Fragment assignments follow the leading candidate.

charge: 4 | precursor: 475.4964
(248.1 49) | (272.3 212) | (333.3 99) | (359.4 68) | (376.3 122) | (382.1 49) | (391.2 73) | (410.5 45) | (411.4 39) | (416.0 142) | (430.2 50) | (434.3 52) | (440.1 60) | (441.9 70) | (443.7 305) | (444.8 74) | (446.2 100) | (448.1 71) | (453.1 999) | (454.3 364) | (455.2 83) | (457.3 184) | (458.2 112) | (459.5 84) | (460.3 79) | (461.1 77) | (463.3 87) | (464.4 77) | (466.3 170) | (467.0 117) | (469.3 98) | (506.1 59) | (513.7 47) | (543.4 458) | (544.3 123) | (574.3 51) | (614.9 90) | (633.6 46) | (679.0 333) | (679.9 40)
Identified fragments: y3 333.3, y4 446.2, y5 543.4, y5^2 272.3, b9^2 614.9
Proposed sequence: (tmt)-RGTLC(cam)HGC(cam)GQPITGR (99%)
Molecular formula: C74[13C]4H132N27[15N]O23S2; Precursor error: -0.1 ppm; Matched intensity: 18%; Bond coverage: 4 of 14; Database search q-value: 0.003; Protein: Leupaxin (LPXN, O60711); Location: 325-339; Taxon: Homo sapiens; Measured neutral mass: 1897.956 Da; Residues the ladder does not order: R1-G9, T13-R15

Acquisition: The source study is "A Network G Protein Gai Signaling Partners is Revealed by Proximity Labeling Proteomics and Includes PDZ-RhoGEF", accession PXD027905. The sample material stems from Homo sapiens. Protease: trypsin. Which instrument and fragmentation? Orbitrap Fusion and CID. Low-resolution MS/MS; allow 0.5 m/z on fragment masses.